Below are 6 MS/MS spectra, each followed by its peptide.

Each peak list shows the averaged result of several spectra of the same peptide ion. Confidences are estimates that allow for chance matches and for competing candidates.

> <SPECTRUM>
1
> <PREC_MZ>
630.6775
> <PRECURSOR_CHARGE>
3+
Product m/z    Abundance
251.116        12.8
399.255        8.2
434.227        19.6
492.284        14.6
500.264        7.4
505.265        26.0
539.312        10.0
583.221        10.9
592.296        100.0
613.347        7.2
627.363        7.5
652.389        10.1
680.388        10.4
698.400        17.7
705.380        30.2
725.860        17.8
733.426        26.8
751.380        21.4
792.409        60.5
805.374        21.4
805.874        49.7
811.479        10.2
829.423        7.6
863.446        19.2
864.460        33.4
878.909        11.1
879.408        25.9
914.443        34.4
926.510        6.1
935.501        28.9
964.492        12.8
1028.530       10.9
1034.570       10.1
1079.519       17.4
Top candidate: VVSILDAIDTASISAASTR [99%]
Intensity explained: 48%
Peak assignments: 399.255 = b4, 434.227 = y4, 505.265 = y5, 592.296 = y6, 627.363 = b6, 680.388 = b7-H2O, 698.400 = b7, 705.380 = y7, 792.409 = y8, 811.479 = b8, 863.446 = y9, 926.510 = b9, 964.492 = y10, 1079.519 = y11

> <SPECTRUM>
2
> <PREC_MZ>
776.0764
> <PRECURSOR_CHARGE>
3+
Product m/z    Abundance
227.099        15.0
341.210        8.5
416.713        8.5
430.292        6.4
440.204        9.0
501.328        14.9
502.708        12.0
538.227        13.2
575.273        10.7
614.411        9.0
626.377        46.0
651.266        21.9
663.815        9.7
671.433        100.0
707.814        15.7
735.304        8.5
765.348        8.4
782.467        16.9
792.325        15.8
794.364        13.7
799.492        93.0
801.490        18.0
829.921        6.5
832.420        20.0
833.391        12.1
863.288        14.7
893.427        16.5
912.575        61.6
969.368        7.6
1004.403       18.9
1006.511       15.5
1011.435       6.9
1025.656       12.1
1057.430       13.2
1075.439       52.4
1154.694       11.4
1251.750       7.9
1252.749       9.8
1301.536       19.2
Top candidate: VLGASM[+15.9949]C[+57.0215]GPDAPEIIQGIAIAVK [99%]
Intensity explained: 71%
Peak assignments: 227.099 = PE internal, 341.210 = b4, 430.292 = y4, 501.328 = y5, 575.273 = b6, 614.411 = y6, 626.377 = y12²⁺, 671.433 = y7, 735.304 = b7, 782.467 = y8-NH3, 792.325 = b8, 799.492 = y8, 912.575 = y9, 1004.403 = b10, 1011.435 = b11-CH4SO, 1025.656 = y10, 1057.430 = b11-H2O, 1075.439 = b11, 1154.694 = y11, 1251.750 = y12, 1252.749 = y12+i, 1301.536 = b13

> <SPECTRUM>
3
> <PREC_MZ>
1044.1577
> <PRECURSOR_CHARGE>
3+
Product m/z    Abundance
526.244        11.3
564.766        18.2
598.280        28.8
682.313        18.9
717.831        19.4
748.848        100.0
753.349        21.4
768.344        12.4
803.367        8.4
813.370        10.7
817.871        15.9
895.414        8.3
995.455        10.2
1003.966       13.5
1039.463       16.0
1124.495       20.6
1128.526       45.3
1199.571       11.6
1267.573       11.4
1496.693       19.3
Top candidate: VEEPAAPAETEPAAAAEPEAAPVEAEEETPK [90%]
Intensity explained: 67%
Peak assignments: 526.244 = b5, 564.766 = y10²⁺, 748.848 = y14²⁺, 803.367 = y7, 813.370 = y15²⁺, 995.455 = b10, 1003.966 = y20²⁺, 1124.495 = b11, 1128.526 = y10, 1199.571 = y11, 1267.573 = y25²⁺, 1496.693 = y14

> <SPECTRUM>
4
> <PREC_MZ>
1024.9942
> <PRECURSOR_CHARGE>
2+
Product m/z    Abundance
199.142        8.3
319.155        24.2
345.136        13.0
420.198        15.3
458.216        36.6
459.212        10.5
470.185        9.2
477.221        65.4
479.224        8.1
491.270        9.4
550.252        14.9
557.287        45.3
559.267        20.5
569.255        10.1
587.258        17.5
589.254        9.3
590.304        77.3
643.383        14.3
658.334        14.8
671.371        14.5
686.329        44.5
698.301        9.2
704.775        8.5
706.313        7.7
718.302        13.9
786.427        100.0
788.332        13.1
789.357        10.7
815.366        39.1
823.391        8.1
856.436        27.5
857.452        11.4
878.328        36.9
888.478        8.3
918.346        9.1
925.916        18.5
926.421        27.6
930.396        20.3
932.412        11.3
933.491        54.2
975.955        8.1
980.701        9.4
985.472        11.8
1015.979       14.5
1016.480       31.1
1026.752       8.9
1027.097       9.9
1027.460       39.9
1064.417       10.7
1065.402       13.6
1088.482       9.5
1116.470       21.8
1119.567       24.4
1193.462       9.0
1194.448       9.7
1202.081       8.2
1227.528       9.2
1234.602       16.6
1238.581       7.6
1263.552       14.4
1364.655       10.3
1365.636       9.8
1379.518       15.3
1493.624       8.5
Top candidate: VVSGDEVEDWFPVIGTN[+0.9840]GK [99%]
Intensity explained: 60%
Peak assignments: 199.142 = b2, 319.155 = y3, 420.198 = y4, 458.216 = b5, 459.212 = y5-H2O, 477.221 = y5, 559.267 = a6, 569.255 = b6-H2O, 587.258 = b6, 590.304 = y6, 658.334 = a7, 671.371 = y7-H2O, 686.329 = b7, 786.427 = y8, 815.366 = b8, 925.916 = y17²⁺, 926.421 = y17²⁺+i, 930.396 = b9, 933.491 = y9, 1015.979 = parent-H2O²⁺, 1016.480 = parent-NH3²⁺, 1088.482 = a10, 1116.470 = b10, 1119.567 = y10, 1234.602 = y11, 1263.552 = b11

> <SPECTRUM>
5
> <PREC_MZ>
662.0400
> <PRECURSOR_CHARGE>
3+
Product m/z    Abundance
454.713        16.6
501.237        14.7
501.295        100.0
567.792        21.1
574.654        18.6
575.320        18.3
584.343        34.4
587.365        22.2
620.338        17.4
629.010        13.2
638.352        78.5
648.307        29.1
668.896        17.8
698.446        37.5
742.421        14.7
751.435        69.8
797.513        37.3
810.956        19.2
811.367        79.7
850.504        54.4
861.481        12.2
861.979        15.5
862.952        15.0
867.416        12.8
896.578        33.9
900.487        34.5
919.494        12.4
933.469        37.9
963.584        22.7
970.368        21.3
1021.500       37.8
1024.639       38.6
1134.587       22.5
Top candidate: VYTHFYPLLVLHPSGLK [99%]
Intensity explained: 69%
Peak assignments: 454.713 = b7²⁺, 501.237 = b4, 501.295 = y5, 567.792 = b9²⁺, 574.654 = y15³⁺, 587.365 = y11²⁺, 620.338 = y6-H2O, 629.010 = y16³⁺, 638.352 = y6, 648.307 = b5, 668.896 = y12²⁺, 751.435 = y7, 810.956 = y14²⁺, 811.367 = b6, 850.504 = y8, 861.481 = y15²⁺, 861.979 = y15²⁺+i, 862.952 = b15²⁺, 919.494 = b16²⁺, 963.584 = y9, 1021.500 = b8, 1134.587 = b9

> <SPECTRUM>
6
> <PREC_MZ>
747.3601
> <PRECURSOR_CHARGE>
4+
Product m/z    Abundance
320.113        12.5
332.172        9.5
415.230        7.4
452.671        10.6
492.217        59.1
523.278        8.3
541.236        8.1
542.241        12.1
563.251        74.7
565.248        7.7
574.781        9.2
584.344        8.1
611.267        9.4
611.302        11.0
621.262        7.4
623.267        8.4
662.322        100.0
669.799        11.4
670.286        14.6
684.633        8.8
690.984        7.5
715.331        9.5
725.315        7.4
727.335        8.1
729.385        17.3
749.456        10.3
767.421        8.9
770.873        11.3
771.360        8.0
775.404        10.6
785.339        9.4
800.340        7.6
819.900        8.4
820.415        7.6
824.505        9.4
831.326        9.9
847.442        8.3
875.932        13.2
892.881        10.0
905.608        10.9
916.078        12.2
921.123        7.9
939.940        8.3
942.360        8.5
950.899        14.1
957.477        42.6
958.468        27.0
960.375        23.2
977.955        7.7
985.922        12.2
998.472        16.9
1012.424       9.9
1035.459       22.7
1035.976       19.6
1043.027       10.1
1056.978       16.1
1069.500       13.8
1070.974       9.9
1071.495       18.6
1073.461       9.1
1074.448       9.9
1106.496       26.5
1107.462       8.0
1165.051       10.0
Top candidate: VAAAC[+57.0215]EDWGIFQVVDHGVDAALVADMAR [90%]
Intensity explained: 46%
Peak assignments: 492.217 = y4, 563.251 = y5, 662.322 = y6, 775.404 = y7, 819.900 = y16²⁺, 820.415 = y16²⁺+i, 942.360 = b9-H2O, 957.477 = y18²⁺, 960.375 = b9, 977.955 = b18²⁺, 1035.459 = b19²⁺, 1035.976 = b19²⁺+i, 1070.974 = b20²⁺, 1073.461 = b10, 1074.448 = b10+i, 1106.496 = b21²⁺

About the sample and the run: Organism(s): Zea mays. Fragmentation mode: CID.